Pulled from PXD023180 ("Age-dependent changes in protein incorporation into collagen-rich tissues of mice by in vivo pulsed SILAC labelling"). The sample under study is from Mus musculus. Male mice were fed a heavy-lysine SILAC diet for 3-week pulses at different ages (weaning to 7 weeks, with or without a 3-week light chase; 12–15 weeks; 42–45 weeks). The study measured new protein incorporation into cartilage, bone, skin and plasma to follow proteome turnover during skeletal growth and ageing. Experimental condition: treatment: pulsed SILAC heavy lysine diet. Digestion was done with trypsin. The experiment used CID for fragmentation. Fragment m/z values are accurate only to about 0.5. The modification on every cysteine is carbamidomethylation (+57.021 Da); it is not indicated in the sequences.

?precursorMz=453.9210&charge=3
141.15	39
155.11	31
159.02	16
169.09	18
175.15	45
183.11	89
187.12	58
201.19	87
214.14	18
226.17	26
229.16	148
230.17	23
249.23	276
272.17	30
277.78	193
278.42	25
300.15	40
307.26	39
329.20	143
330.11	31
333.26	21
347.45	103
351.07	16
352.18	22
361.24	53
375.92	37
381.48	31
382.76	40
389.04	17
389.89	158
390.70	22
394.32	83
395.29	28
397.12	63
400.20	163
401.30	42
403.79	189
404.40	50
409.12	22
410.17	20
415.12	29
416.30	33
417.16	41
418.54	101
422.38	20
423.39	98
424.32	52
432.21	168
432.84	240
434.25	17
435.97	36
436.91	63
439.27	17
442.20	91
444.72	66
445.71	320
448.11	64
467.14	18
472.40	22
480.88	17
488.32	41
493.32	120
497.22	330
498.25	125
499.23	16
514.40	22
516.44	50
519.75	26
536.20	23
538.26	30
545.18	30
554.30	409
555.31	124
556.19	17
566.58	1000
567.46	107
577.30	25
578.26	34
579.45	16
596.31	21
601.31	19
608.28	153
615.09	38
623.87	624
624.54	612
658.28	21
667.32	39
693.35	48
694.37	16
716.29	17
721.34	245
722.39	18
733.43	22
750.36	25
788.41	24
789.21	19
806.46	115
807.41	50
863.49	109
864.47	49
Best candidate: IDGRPGPIGPAGPR (99%)
PTMs: none; Monoisotopic mass: 1358.7419 Da; Mass error: -0.5 ppm; Intensity explained: 54%; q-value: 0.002; Protein: Collagen alpha-2(I) chain (Col1a2, Q01149); Protein positions: 479-492; Species: Mus musculus; Peptide ends: one end was not made by the enzyme
Identified fragments: 175.15 -> y1; 272.17 -> y2; 329.20 -> y3; 400.20 -> y4; 497.22 -> y5; 249.23 -> y5++; 554.30 -> y6; 277.78 -> y6++; 667.32 -> y7; 382.76 -> y8++; 566.58 -> y12++; 623.87 -> y13++; 229.16 -> b2; 442.20 -> b4; 596.31 -> b6; 693.35 -> b7; 347.45 -> b7++; 806.46 -> b8; 403.79 -> b8++; 863.49 -> b9; 432.21 -> b9++; 788.41 -> b8-H2O; 423.39 -> b9-H2O++; 401.30 -> y4 M+1; 498.25 -> y5 M+1; 555.31 -> y6 M+1; 694.37 -> b7 M+1; 807.41 -> b8 M+1; 864.47 -> b9 M+1